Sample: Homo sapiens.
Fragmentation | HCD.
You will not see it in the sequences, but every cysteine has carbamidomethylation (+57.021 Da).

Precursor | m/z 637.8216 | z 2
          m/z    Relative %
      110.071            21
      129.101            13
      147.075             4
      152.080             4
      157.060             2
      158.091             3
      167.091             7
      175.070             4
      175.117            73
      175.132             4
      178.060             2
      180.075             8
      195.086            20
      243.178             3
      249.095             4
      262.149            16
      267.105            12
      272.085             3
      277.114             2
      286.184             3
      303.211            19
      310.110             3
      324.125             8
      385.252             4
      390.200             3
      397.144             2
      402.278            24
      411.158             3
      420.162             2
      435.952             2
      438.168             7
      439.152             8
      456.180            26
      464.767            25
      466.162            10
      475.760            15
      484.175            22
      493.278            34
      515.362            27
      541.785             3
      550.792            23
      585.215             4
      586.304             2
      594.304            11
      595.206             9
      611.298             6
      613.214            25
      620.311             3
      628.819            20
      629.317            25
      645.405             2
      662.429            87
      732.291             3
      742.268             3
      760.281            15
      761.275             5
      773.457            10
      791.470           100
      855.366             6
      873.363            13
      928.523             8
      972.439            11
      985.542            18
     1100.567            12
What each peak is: y1 (175.117); y2 (303.211); y3 (402.278); y4 (515.362); y5 (662.429); y6 (791.470); y1-NH3 (158.091); y2-NH3 (286.184); y3-NH3 (385.252); y5-NH3 (645.405); y6-H2O (773.457); int. EF (277.114); int. EFL (390.200)
Sequence: [Acetyl]-M[Oxidation]MYEFLVKR
Chance of being right: 60%
Alternative assignments: [Acetyl]-MM[Oxidation]YEFLVKR (30%)
The site of the modification is ambiguous.
Observed mass: 1273.629 Da